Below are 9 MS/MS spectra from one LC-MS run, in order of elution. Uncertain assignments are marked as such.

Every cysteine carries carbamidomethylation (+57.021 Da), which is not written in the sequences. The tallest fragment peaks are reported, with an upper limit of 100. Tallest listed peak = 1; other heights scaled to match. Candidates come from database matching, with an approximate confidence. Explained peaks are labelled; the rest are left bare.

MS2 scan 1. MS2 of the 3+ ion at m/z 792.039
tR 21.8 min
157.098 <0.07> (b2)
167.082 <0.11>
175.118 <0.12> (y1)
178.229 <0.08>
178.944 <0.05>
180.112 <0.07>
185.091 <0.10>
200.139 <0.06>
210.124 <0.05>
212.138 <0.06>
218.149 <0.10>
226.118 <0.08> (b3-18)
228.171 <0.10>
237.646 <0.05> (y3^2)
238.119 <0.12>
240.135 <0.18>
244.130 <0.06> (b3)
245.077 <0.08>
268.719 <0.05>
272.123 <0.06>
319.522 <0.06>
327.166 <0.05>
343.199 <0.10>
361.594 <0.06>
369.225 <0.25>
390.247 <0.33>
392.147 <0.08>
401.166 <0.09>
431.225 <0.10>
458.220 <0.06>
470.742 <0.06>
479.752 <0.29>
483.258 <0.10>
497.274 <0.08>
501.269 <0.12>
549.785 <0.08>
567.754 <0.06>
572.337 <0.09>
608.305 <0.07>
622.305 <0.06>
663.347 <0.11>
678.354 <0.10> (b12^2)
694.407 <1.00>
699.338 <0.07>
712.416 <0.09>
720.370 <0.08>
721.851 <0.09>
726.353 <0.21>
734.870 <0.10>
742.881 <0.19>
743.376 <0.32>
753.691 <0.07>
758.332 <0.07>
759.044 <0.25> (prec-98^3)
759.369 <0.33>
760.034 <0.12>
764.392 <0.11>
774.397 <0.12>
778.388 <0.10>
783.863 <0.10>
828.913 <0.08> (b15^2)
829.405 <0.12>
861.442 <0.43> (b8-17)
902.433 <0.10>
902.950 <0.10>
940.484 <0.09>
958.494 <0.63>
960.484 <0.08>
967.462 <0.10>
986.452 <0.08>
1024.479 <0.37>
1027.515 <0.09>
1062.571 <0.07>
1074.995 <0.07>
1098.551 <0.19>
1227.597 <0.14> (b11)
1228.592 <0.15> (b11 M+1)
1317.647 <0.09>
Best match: VGSFQLFVEGYKDADY[Phospho]WLR via the M+1 peak
Probability: 20%
Close rivals: VGSFQLFVEGY[Phospho]KDADYWLR via the M+1 peak [10%]
Too few site-determining ions to place the modification firmly.

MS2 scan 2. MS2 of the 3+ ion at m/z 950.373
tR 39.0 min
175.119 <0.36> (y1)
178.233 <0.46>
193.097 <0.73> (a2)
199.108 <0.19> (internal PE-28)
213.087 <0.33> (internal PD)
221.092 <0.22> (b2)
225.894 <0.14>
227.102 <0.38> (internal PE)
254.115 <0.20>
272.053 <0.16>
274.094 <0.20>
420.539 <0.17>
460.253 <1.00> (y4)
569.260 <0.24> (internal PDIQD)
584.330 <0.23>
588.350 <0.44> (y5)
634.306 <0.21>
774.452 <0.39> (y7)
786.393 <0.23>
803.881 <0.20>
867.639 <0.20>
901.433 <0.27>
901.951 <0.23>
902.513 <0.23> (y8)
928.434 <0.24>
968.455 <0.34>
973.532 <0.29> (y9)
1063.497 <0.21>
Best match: GYS[Phospho]S[Phospho]PEPDIQDS[Phospho]SGSEAQSVKPSTR
Probability: 15%
Close rivals: GYS[Phospho]S[Phospho]PEPDIQDSS[Phospho]GSEAQSVKPSTR [15%]; GYSS[Phospho]PEPDIQDS[Phospho]S[Phospho]GSEAQSVKPSTR [10%]; GYSS[Phospho]PEPDIQDS[Phospho]SGS[Phospho]EAQSVKPSTR [10%]
Too few site-determining ions to place the modification firmly.

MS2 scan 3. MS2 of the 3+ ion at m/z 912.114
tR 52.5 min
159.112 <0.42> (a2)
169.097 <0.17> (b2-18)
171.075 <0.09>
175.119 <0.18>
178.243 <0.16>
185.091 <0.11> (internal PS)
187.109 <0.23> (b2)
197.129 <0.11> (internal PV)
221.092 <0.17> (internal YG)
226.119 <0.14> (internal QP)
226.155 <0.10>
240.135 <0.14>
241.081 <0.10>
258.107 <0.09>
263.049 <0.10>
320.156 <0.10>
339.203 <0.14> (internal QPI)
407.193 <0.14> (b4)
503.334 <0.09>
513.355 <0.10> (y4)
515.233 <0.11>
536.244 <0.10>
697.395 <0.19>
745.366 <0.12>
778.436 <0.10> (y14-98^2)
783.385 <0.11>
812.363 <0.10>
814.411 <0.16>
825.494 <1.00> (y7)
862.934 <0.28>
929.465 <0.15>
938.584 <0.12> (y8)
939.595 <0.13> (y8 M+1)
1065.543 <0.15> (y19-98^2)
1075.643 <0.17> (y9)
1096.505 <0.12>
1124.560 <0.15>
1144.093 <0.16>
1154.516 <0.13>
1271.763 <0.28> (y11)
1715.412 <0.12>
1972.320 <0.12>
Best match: SVYGVTDETQSQS[Phospho]PVHIPSQPIRK via the M+1 peak
Probability: 70%
Close rivals: SVYGVTDETQS[Phospho]QSPVHIPSQPIRK via the M+1 peak [20%]
Too few site-determining ions to place the modification firmly.
Protein: Regulator of G-protein signaling 6 (Rgs6, Q9Z2H2)

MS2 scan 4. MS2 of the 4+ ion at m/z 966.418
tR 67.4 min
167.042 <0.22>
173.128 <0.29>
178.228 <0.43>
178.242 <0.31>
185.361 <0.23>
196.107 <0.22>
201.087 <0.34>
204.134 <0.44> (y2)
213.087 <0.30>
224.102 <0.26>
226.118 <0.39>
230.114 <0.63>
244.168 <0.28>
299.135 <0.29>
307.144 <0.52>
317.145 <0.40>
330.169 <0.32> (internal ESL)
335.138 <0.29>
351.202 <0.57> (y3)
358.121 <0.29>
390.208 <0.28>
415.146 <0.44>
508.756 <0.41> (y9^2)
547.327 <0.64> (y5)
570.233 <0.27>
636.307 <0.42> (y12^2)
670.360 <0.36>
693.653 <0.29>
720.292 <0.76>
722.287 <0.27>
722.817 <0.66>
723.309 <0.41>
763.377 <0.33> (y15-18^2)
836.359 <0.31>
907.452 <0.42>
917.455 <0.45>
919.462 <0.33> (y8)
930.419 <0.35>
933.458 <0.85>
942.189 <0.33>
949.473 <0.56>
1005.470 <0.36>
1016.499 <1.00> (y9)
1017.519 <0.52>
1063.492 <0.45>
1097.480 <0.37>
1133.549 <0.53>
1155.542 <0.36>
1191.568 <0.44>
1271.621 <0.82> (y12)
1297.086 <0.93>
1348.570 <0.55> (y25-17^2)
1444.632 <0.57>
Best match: EGS[Phospho]PLKEESLAREDS[Phospho]PLGS[Phospho]PGSQPGTPDEQPVFGK
Probability: 15%
Close rivals: EGS[Phospho]PLKEES[Phospho]LAREDS[Phospho]PLGSPGSQPGTPDEQPVFGK [10%]; EGSPLKEES[Phospho]LAREDS[Phospho]PLGS[Phospho]PGSQPGTPDEQPVFGK [5%]; EGS[Phospho]PLKEES[Phospho]LAREDSPLGS[Phospho]PGSQPGTPDEQPVFGK [5%]
Too few site-determining ions to place the modification firmly.

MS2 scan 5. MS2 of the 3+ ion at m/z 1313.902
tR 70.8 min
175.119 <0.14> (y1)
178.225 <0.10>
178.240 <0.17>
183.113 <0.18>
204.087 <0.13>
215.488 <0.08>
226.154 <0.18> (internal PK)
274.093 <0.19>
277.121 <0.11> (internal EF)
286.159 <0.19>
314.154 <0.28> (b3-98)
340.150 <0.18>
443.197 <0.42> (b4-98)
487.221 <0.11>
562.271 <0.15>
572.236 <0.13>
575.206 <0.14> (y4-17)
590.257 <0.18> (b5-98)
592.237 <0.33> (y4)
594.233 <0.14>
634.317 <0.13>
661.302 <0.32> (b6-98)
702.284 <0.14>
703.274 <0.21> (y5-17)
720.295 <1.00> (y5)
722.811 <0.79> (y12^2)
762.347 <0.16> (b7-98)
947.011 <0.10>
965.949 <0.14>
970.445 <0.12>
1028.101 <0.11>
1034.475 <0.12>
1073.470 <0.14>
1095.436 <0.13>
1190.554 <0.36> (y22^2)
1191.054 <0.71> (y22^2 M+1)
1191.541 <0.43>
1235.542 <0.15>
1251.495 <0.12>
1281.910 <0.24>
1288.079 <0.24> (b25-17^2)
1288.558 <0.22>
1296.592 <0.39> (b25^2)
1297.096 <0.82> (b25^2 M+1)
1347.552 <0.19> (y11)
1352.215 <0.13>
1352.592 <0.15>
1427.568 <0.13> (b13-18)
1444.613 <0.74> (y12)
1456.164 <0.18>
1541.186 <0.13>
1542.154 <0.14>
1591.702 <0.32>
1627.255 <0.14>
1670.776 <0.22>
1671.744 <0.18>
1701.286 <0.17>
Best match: MS[Phospho]LEFATGDSTQPNGGLSHTGTPKPPGVQMDQPCCR via the M+1 peak
Probability: 75%
Close rivals: MSLEFATGDSTQPNGGLSHTGT[Phospho]PKPPGVQMDQPCCR via the M+1 peak [5%]
Too few site-determining ions to place the modification firmly.

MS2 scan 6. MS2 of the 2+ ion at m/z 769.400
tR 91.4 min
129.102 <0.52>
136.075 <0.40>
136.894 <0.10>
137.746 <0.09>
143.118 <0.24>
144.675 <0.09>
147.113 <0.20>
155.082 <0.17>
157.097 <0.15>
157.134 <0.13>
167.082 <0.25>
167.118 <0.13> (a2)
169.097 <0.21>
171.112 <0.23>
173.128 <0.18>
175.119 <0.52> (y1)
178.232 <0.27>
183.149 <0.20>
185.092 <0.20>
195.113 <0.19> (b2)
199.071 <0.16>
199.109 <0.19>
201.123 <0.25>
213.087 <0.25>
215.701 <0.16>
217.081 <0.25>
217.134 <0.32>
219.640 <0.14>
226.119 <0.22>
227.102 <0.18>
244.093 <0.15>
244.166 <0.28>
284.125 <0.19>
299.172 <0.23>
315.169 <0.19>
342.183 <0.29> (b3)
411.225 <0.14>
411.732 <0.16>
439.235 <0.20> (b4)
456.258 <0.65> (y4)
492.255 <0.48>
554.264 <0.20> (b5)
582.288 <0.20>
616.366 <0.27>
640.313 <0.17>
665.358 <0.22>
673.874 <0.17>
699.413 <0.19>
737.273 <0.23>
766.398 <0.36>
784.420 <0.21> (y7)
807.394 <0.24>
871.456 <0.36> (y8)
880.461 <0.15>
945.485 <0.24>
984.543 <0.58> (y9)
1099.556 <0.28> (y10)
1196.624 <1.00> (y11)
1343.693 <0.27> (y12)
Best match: PPFPDLSSQLPPSR
Probability: 99%
Calculated mass: 1536.7936 Da; Intensity explained: 33%; Backbone bonds with an ion: 8 of 13; Protein: Syntaxin-binding protein 5-like (Stxbp5l, Q5DQR4)

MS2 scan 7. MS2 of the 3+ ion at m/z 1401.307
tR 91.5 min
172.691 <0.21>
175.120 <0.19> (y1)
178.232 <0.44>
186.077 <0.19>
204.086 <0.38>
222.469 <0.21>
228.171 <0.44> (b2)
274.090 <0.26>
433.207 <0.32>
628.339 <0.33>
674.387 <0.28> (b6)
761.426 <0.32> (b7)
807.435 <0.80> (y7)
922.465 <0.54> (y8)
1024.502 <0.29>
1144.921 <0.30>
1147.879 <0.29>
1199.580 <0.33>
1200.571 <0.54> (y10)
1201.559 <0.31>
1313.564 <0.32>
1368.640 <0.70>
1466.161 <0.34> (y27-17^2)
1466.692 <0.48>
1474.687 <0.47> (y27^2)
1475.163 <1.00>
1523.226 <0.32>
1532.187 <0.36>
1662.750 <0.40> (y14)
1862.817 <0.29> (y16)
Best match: VKEFGISPS[Phospho]DIPFSQGGGSRPDLSPSYDYDDFSPSITR via the M+1 peak
Probability: 50%
Close rivals: VKEFGISPS[Phospho]DIPFSQ[Deamidated]GGGSRPDLSPSYDYDDFSPSITR [15%]; VKEFGIS[Phospho]PSDIPFSQGGGSRPDLSPSYDYDDFSPSITR via the M+1 peak [10%]; VKEFGISPSDIPFSQGGGSRPDLS[Phospho]PSYDYDDFSPSITR via the M+1 peak [10%]
Protein: Isoform 1 of Kinesin-like protein KIF2A (Kif2a, P28740-1)

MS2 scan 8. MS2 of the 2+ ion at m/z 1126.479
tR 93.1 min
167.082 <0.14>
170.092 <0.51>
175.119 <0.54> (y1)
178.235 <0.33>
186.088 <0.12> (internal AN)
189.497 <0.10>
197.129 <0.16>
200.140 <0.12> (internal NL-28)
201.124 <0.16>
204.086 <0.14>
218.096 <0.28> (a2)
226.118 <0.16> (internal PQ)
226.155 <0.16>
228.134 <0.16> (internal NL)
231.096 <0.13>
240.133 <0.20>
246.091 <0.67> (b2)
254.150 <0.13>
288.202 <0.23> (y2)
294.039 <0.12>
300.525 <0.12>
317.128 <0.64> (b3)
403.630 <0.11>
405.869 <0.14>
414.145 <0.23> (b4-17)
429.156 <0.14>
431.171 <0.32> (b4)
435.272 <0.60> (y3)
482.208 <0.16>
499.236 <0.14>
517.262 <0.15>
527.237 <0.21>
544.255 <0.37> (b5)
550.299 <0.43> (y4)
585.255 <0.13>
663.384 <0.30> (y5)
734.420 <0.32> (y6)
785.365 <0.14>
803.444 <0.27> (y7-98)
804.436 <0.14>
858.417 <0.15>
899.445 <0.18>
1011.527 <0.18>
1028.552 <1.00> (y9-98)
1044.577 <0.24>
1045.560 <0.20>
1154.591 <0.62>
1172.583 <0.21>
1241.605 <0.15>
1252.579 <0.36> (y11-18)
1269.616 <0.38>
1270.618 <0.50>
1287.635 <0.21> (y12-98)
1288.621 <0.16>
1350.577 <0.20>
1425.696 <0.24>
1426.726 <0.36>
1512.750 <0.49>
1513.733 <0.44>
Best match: NMANLS[Phospho]GVN[Deamidated]GSPQS[Phospho]ALDFIR
Probability: 70%
Close rivals: NMANLSGVNGS[Phospho]PQS[Phospho]ALDFIR via the M+1 peak [20%]
Protein: Glutamate receptor ionotropic, NMDA 2B (Grin2b, Q01097)

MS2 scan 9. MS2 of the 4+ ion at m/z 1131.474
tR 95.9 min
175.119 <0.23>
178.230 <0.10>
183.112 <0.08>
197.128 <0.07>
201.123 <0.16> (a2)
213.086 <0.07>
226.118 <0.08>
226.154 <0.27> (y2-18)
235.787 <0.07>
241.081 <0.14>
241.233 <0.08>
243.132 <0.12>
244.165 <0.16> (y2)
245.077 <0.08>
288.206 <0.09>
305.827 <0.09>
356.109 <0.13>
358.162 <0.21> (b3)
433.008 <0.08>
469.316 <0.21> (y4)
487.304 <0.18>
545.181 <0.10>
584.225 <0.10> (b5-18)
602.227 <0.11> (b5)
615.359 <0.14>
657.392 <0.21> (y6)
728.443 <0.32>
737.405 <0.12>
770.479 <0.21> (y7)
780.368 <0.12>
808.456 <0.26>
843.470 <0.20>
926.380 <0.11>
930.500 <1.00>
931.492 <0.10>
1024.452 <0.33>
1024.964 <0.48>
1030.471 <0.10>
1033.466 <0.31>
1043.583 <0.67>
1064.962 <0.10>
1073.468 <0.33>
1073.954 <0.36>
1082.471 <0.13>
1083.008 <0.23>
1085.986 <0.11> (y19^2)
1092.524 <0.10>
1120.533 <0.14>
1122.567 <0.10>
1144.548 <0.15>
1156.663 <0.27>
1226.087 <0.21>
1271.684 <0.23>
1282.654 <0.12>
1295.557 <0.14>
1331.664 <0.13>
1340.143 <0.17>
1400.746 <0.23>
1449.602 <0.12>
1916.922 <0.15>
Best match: EVEEDLDELYDS[Phospho]LEMYNPSDSGPEM[Oxidation]EETES[Phospho]ILSTPKPK via the M+1 peak
Probability: 10%
Close rivals: EVEEDLDELYDS[Phospho]LEMYNPSDSGPEM[Oxidation]EET[Phospho]ESILSTPKPK via the M+1 peak [5%]; EVEEDLDELYDSLEMYNPS[Phospho]DSGPEM[Oxidation]EETES[Phospho]ILSTPKPK via the M+1 peak [5%]; EVEEDLDELYDS[Phospho]LEMYNPSDS[Phospho]GPEM[Oxidation]EETESILSTPKPK via the M+1 peak [5%]
Too few site-determining ions to place the modification firmly.

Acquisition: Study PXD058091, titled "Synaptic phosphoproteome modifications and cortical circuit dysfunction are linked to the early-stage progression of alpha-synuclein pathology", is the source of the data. The sample was obtained from Mus musculus. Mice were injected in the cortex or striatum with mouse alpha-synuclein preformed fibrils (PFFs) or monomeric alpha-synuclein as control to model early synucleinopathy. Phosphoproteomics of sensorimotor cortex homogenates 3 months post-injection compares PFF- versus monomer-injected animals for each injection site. Experimental condition: strain: C57; material: sensorimotor cortex homogenate; treatment: monomeric alpha-synuclein (control); time: 3 months post-injection; extract: phosphopeptide enrichment (PolyMAC). Peptides were generated by digestion with trypsin. MS/MS on Orbitrap Fusion Lumos, fragmentation by HCD.